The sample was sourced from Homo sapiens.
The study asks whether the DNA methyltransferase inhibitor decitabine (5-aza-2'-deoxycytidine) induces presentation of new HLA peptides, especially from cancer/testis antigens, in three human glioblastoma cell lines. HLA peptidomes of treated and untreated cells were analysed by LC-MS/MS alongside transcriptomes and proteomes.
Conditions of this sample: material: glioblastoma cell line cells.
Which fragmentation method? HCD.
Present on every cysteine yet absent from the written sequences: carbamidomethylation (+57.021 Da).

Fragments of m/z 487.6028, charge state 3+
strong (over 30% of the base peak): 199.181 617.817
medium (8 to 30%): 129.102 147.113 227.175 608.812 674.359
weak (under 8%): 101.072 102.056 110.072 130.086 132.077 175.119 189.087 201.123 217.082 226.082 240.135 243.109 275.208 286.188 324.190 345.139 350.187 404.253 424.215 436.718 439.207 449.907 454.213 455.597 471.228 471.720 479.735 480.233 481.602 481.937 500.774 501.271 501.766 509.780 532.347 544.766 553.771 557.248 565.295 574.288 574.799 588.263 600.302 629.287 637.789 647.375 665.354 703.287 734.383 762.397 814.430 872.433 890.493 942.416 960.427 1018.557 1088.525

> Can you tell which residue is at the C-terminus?
It is lysine (K).

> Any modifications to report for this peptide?
No.

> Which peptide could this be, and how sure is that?
LISEQKDDKEKK
Posterior probability: 99%
Other possibilities: none found

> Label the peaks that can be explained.
y10^2+: 617.817
a2: 199.181
y11^2+: 674.359
y1-H2O: 129.102
b2: 227.175
y10-H2O^2+: 608.812
y1: 147.113
y2: 275.208
y1-NH3: 130.086
y8^2+: 509.780
y11-H2O^2+: 665.354
y5^2+: 324.190
y8-NH3^2+: 501.271
y6: 762.397
y4: 532.347
y8-H2O^2+: 500.774
y7: 890.493
internal SE: 217.082
Imm-Q: 101.072
internal SE-CO: 189.087
precursor-H2O^3+ M+1: 481.937
y9-H2O^2+: 565.295
precursor-H2O^3+: 481.602
Imm-E: 102.056
b7: 814.430
y5: 647.375
internal SEQ: 345.139
y8: 1018.557
y3: 404.253
y11^3+: 449.907
internal IS: 201.123